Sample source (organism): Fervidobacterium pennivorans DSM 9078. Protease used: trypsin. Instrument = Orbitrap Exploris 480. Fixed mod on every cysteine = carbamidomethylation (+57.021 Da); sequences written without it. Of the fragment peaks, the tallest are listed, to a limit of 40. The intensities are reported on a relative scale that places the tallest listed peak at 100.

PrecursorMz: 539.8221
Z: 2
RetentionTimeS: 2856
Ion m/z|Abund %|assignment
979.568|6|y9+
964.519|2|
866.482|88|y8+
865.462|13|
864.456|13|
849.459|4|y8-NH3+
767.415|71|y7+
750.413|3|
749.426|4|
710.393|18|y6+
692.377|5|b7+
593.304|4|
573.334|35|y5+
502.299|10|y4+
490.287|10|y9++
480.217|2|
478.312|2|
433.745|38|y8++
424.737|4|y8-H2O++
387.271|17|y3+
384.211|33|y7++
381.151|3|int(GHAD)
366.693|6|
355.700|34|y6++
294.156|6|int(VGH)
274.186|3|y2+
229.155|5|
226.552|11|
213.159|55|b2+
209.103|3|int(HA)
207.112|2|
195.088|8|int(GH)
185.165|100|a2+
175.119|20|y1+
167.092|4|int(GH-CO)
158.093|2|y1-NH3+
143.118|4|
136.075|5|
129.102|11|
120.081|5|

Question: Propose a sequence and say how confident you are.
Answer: VIVGHADIVR
ID confidence: 99%
Close rivals: none close

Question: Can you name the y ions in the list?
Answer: y1, y2, y3, y4, y5, y6, y7, y8 and y9.